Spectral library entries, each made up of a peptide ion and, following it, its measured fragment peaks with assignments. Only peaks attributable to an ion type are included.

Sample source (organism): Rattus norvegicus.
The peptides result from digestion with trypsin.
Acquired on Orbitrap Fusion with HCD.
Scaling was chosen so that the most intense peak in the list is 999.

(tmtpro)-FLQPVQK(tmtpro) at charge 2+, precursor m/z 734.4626
120.081: 19 (F immonium)
169.134: 37 (int. PV-28)
197.128: 35 (int. PV)
242.150: 33 (int. LQ)
305.214: 352 (cleaved tag)
325.187: 95 (int. QPV)
424.288: 326 (a1)
451.320: 446 (y1)
452.283: 843 (b1)
537.372: 93 (a2)
561.368: 48 (y2-18)
562.352: 112 (y2-17)
565.367: 571 (b2)
579.379: 374 (y2)
665.431: 187 (a3)
678.447: 72 (y3)
693.426: 847 (b3)
725.950: 31 (p-17^2)
757.489: 22 (y4-18)
758.473: 32 (y4-17)
775.500: 999 (y4)
790.479: 34 (b4)
861.551: 39 (a5)
886.533: 126 (y5-17)
889.547: 144 (b5)
903.559: 57 (y5)
1016.641: 72 (y6)
1017.605: 55 (b6)
Reliability: 99%

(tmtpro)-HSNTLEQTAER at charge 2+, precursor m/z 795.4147
158.092: 104 (y1-17)
175.119: 999 (y1)
305.214: 278 (cleaved tag)
414.278: 242 (a1)
442.273: 435 (b1)
476.246: 105 (y4)
493.765: 188 (b6^2)
529.305: 132 (b2)
557.795: 109 (b7^2)
599.312: 113 (b8-18^2)
604.305: 384 (y5)
643.349: 87 (b3)
786.406: 102 (p-18^2)
846.431: 104 (y7)
857.479: 102 (b5)
986.522: 159 (b6)
1061.521: 111 (y9)
1148.554: 442 (y10)
Reliability: 99%

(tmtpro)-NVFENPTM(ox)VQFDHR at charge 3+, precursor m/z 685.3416
120.081: 408 (F immonium)
171.113: 82 (int. PT-28)
175.119: 269 (y1)
181.097: 59 (int. PT-18)
199.108: 35 (int. PT)
226.082: 53 (int. EN-18)
244.093: 27 (int. EN)
277.118: 43 (int. FE)
294.168: 56 (y2-18)
295.151: 41 (y2-17)
305.214: 117 (cleaved tag)
312.178: 999 (y2)
342.663: 26 (y5-18^2)
343.157: 28 (y5-17^2)
391.263: 28 (a1)
419.257: 433 (b1)
427.204: 32 (y3)
490.331: 137 (a2)
518.326: 772 (b2)
541.773: 48 (y9-64^2)
573.772: 31 (y9^2)
574.274: 122 (y4)
637.399: 71 (a3)
665.394: 312 (b3)
702.332: 126 (y5)
766.443: 60 (a4)
794.437: 304 (b4)
801.401: 130 (y6)
880.484: 52 (a5)
884.437: 197 (y7-64)
891.454: 45 (b5-17)
908.480: 291 (b5)
948.436: 72 (y7)
985.486: 105 (y8-64)
1082.538: 105 (y9-64)
1146.537: 44 (y9)
Reliability: 99%

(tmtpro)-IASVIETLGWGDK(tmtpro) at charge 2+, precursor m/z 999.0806
305.215: 857 (cleaved tag)
390.304: 496 (a1)
418.299: 999 (b1)
451.320: 976 (y1)
461.340: 80 (a2)
489.336: 604 (b2)
548.372: 96 (a3)
558.357: 159 (b3-18)
566.347: 234 (y2)
576.367: 617 (b3)
623.369: 537 (y3)
647.441: 193 (a4)
657.425: 258 (b4-18)
675.436: 624 (b4)
788.520: 501 (b5)
809.446: 266 (y4)
866.469: 622 (y5)
917.562: 528 (b6)
979.555: 147 (y6)
990.075: 95 (p-18^2)
1018.610: 331 (b7)
1080.600: 229 (y7)
1113.683: 229 (b8-18)
1131.692: 110 (b8)
1188.716: 186 (b9)
1191.639: 97 (y8-18)
1209.641: 125 (y8)
1322.724: 145 (y9)
1508.830: 71 (y11)
1561.864: 246 (y12-18)
Reliability: 99%